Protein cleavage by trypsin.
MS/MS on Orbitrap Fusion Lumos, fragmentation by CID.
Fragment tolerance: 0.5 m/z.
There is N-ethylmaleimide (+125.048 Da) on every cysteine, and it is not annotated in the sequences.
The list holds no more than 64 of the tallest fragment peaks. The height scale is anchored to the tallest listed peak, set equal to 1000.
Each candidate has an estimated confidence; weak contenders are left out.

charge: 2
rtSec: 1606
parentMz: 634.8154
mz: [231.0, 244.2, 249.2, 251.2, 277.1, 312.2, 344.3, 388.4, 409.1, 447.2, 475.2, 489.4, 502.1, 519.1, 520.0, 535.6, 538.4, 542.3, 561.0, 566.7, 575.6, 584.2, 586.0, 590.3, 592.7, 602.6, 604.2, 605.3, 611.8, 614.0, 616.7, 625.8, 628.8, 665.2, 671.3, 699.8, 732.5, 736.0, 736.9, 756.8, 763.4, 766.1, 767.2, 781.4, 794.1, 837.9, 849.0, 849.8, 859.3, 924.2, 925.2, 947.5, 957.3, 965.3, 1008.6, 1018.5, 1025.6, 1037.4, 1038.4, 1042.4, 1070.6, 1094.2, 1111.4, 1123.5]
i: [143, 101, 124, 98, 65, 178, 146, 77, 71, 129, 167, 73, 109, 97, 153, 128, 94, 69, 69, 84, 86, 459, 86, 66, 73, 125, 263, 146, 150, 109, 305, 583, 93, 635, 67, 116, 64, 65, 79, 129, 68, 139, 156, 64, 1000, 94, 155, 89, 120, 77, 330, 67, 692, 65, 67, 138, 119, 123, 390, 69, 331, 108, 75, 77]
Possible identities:
  TPLYEYNNVR	very high, 99%
Monoisotopic mass: 1267.6197 Da
Mass error: -2.7 ppm
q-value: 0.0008
Order not fixed by the main ion series: N7-R10
Marked peaks: y4 502.1 | y5 665.2 | y6 794.1 | y7 957.3 | y8 1070.6 | y8²⁺ 535.6 | y9²⁺ 584.2 | b3 312.2 | b4 475.2 | b5 604.2 | b6 767.2 | a4 447.2 | precursor-H2O²⁺ 625.8